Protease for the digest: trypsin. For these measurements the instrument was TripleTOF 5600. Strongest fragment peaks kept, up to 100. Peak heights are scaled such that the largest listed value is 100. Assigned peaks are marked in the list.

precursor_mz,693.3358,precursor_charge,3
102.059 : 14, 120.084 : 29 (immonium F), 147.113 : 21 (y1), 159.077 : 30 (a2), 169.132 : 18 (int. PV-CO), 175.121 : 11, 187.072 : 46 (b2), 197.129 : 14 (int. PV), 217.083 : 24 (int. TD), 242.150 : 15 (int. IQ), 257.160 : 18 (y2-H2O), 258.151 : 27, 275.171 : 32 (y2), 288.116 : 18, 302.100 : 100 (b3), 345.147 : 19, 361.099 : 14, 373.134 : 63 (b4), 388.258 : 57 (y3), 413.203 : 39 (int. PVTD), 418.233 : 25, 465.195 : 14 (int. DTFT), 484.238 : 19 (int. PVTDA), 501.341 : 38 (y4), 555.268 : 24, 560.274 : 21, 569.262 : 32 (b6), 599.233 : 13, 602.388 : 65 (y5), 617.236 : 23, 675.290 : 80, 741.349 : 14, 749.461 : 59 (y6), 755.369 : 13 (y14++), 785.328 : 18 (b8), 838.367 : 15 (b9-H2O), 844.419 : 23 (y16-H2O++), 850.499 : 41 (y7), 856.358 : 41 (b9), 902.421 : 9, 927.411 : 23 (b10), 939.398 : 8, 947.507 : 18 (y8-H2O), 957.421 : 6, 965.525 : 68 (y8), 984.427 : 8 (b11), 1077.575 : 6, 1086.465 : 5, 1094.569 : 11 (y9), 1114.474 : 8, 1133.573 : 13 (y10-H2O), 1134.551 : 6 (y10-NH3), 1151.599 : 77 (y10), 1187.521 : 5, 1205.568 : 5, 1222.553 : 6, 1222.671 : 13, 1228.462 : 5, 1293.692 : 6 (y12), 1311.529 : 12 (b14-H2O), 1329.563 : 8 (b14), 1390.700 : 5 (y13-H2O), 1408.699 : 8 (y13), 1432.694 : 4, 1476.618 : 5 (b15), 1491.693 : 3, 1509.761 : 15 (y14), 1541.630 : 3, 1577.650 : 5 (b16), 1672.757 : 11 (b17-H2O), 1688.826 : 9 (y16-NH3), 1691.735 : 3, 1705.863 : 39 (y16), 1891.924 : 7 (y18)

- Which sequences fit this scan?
  GEDAPVTDAAGEDTFTIIQK [high]

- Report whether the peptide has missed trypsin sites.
  No, none.

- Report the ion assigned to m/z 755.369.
  Ion y14++ is the peak at m/z 755.369: the last 14 residues (TDAAGEDTFTIIQK), charge 2+.

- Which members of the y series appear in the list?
  y1, y2, y3, y4, y5, y6, y7, y8, y9, y10, y12, y13, y14, y16 and y18.